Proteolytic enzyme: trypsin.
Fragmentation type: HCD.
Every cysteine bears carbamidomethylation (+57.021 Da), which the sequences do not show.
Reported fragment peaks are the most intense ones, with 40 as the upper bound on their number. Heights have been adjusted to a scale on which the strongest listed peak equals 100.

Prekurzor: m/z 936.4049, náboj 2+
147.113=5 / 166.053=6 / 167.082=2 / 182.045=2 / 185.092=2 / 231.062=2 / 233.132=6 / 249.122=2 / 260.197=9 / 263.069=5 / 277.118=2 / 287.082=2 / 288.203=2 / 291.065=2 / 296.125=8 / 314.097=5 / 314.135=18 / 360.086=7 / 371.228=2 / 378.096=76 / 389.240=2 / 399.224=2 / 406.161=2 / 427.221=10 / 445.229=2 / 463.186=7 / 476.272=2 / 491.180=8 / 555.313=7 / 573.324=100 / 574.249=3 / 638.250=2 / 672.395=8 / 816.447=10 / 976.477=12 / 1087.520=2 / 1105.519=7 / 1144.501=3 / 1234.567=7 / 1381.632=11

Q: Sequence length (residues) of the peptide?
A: Peptide length = 16 residues.

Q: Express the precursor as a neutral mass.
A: Mass (neutral) 1870.795 Da, computed as (m/z − 1.00728) × 2.

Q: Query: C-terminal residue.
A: Lysine, K.

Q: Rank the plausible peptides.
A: DDM[Oxidation]IFEECGSVPSELK
Confidence in the match: high

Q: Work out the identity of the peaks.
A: 147.113 = y_1 | 167.082 = int(PS-H2O) | 185.092 = int(PS) | 231.062 = b_2 | 249.122 = int(FE-CO) | 260.197 = y_2 | 263.069 = int(DM[Oxidation]) | 277.118 = int(FE) | 296.125 = int(PSE-H2O) | 314.097 = b_3-CH4SO | 314.135 = int(PSE) | 360.086 = b_3-H2O | 371.228 = y_3-H2O | 378.096 = b_3 | 389.240 = y_3 | 406.161 = int(FEE) | 427.221 = int(PSEL) | 463.186 = a_4 | 476.272 = y_4 | 491.180 = b_4 | 555.313 = y_5-H2O | 573.324 = y_5 | 574.249 = b_5-CH4SO | 638.250 = b_5 | 672.395 = y_6 | 816.447 = y_8 | 976.477 = y_9 | 1087.520 = y_10-H2O | 1105.519 = y_10 | 1234.567 = y_11 | 1381.632 = y_12